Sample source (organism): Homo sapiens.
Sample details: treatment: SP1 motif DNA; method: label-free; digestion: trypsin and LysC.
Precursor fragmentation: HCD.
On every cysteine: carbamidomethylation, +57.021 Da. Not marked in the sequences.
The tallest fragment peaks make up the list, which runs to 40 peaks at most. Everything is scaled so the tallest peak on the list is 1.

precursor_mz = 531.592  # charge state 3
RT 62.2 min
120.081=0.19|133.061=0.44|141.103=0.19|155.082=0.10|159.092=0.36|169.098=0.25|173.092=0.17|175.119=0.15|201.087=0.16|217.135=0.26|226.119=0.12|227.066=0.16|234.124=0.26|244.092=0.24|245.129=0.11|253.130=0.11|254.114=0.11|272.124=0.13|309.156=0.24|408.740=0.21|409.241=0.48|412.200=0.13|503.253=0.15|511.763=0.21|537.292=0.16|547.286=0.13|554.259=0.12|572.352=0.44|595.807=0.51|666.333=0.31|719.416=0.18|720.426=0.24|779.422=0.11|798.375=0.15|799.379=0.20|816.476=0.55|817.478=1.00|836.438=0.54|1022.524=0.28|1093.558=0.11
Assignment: EAAMPAWGLEQRPH (0.99)
Molecular formula: C70H105N21O20S
Explained intensity: 37%
Bond coverage: 10 of 13
From protein: Protein CUSTOS (CUSTOS, Q96C57)
Species: Homo sapiens
Measured neutral mass: 1591.754 Da
Labelled peaks: {"Imm-W": 159.092, "a2": 173.092, "b2": 201.087, "y2": 253.130, "b3-H2O": 254.114, "b3": 272.124, "PAWG internal": 412.200, "y8-NH3²⁺": 503.253, "y8²⁺": 511.763, "y4": 537.292, "y9²⁺": 547.286, "y10²⁺": 595.807, "y5": 666.333, "y6": 779.422, "y7": 836.438, "y8": 1022.524, "y9": 1093.558}